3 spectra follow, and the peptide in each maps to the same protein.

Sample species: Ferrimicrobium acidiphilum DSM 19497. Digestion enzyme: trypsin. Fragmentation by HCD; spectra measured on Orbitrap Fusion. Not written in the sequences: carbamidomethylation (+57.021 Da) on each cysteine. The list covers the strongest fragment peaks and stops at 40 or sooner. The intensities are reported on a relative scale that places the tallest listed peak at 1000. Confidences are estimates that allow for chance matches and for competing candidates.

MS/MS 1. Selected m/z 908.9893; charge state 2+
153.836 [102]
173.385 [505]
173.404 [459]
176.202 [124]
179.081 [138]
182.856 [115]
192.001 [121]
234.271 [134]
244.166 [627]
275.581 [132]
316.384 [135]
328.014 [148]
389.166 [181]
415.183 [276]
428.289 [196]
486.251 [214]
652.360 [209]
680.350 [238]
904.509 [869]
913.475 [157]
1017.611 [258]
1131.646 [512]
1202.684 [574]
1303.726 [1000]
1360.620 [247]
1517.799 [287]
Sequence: IGEDVTANIYVVDAIPK 99%
Marked peaks: 1303.726 (y12) | 904.509 (y8) | 244.166 (y2) | 1202.684 (y11) | 1131.646 (y10) | 1517.799 (y14) | 415.183 (b4) | 1017.611 (y9) | 652.360 (y12 2+) | 428.289 (y4) | 913.475 (b9)

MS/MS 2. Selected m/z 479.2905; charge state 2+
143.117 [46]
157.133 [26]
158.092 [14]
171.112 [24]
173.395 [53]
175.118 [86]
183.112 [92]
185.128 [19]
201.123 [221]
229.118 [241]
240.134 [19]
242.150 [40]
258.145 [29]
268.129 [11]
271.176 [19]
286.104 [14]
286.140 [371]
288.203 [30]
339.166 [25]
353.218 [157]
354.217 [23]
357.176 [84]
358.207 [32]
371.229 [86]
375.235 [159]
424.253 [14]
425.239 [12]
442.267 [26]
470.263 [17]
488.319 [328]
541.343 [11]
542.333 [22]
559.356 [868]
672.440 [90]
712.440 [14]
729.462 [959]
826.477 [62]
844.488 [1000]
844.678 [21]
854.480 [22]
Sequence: IDGLALSLR 99%
Marked peaks: 844.488 (y8) | 729.462 (y7) | 559.356 (y5) | 286.140 (b3) | 488.319 (y4) | 229.118 (b2) | 201.123 (a2) | 375.235 (y3) | 672.440 (y6) | 175.118 (y1) | 357.176 (internal DGLA) | 826.477 (y8-H2O) | 143.117 (internal GL-CO) | 242.150 (internal GLA) | 358.207 (y3-NH3) | 288.203 (y2) | 258.145 (a3) | 442.267 (a5) | 157.133 (internal LA-CO) | 171.112 (internal GL) | 542.333 (y5-NH3) | 185.128 (internal LA) | 271.176 (y2-NH3) | 470.263 (b5) | 712.440 (y7-NH3) | 158.092 (y1-NH3) | 268.129 (b3-H2O) | 541.343 (y5-H2O)

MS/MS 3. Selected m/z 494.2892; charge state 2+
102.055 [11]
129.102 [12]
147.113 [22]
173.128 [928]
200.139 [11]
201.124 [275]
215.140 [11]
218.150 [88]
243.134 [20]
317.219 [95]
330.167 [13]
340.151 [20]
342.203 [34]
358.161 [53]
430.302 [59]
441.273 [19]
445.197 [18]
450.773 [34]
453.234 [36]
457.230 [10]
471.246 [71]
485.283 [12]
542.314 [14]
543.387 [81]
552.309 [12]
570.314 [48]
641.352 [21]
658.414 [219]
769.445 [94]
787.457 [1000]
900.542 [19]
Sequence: SLEDLLVAK 99%
Marked peaks: 787.457 (y7) | 173.128 (a2) | 201.124 (b2) | 658.414 (y6) | 317.219 (y3) | 769.445 (y7-H2O) | 218.150 (y2) | 543.387 (y5) | 471.246 (internal LEDL) | 430.302 (y4) | 358.161 (internal LED) | 342.203 (internal DLL) | 450.773 (y8 2+) | 147.113 (y1) | 243.134 (internal LE) | 340.151 (internal LED-H2O) | 441.273 (internal DLLV) | 900.542 (y8) | 445.197 (b4) | 330.167 (b3) | 129.102 (y1-H2O) | 485.283 (precursor-H2O 2+) | 102.055 (imm. E) | 200.139 (y2-H2O) | 215.140 (internal LE-CO)

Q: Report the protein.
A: DNA ligase (ligA, A0A0D8FYL9).

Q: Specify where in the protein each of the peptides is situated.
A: IDGLALSLR (111-119), IGEDVTANIYVVDAIPK (136-152), SLEDLLVAK (519-527).

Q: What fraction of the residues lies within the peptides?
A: Of the 654 residues in the protein, the peptides cover 35, or 5%.